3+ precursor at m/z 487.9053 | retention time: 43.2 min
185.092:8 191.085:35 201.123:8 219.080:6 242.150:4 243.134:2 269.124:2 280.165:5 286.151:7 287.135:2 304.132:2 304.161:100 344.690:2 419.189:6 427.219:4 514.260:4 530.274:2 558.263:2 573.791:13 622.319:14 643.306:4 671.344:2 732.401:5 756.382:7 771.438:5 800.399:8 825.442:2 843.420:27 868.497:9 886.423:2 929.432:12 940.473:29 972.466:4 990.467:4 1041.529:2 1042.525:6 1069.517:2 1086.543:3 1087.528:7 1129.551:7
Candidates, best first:
* SMPSLEELRDER [99%]
Mods: none; Mass error: +0.8 ppm; Matched intensity: 65%; Bonds covered: 6 of 11; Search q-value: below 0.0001; Protein: Uncharacterized protein (LMXM_32_2440, E9B483); Location: 110-121; Organism: Leishmania mexicana
Identified fragments: [(304.16, "y2"), (191.09, "a2"), (622.32, "y10²⁺"), (573.79, "y9²⁺"), (929.43, "y7-NH3"), (185.09, "internal-PS"), (201.12, "internal-SL"), (1129.55, "y9-NH3"), (286.15, "y2-H2O"), (219.08, "b2"), (419.19, "y3"), (1042.53, "y8-NH3"), (427.22, "internal-PSLE"), (514.26, "internal-ELRD"), (671.34, "y5-NH3"), (558.26, "y4-NH3"), (1041.53, "y8-H2O"), (287.14, "y2-NH3"), (243.13, "internal-LE"), (344.69, "y5²⁺"), (530.27, "y8²⁺")]

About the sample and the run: The sample was prepared from Leishmania mexicana MHOM/GT/2001/U1103. The study asks how loss of the axonemal protein CFAP44 changes the protein composition of the Leishmania mexicana flagellar axoneme. Flagellar skeletons were purified from CFAP44 knockout promastigotes and the parental Cas9 T7 line and compared by label-free quantitative proteomics. Conditions of this sample: strain: MHOM/GT/2001/U1103 Cas9 T7; material: flagellar skeletons (axonemes) of promastigotes; genotype: parental (Cas9 T7); extract: detergent- and salt-insoluble flagellar skeleton fraction. Protease used: trypsin. MS/MS on Q Exactive, fragmentation by HCD.